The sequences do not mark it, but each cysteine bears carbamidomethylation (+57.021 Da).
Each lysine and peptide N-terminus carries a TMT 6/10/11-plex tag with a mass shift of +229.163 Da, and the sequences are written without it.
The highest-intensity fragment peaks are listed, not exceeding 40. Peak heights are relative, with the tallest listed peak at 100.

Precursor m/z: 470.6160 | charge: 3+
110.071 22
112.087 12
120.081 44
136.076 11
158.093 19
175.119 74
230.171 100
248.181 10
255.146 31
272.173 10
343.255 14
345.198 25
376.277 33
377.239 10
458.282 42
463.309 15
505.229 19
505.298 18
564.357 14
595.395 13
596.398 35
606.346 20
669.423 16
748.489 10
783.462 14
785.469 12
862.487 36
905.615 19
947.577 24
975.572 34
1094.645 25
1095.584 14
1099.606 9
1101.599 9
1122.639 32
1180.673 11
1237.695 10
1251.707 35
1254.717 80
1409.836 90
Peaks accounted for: 175.119 y1 +R | 905.615 y5 | 505.229 b2 +CD | 862.487 b3 +K | 975.572 b4 +L | 1122.639 b5 +F | 158.093 y1-NH3 | 947.577 a4 | 1094.645 a5 | 1409.836 prec | 112.087 imm. R-NH3 | 120.081 imm. F | 230.171 intact tag
First choice: CDKLFLR
P(correct): 0.98
Competing matches: none
Elemental formula: C58[13C]8H110N14[15N]2O15S | Precursor error: -0.3 ppm | Intensity explained: 49% | Bonds covered: 5 of 6 | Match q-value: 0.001 | From protein: PR domain zinc finger protein 4 (PRDM4, Q9UKN5) | Residues: 707-713 | Taxon: Homo sapiens

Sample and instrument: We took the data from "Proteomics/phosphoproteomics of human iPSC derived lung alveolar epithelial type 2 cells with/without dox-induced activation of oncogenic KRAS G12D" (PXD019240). Sampled organism(s): Homo sapiens. The sample: strain: iPSC line with NKX2-1 GFP and SFTPC tdTomato reporters; material: iPSC-derived alveolar epithelial type 2 cells; genotype: doxycycline-inducible KRAS G12D in AAVS1; extract: whole proteome; tmt mix: doxycycline vs vehicle. Protease: trypsin. Acquired on Q Exactive HF-X. Multiply charged fragments may be listed at their singly charged m/z, since the data were charge-deconvoluted.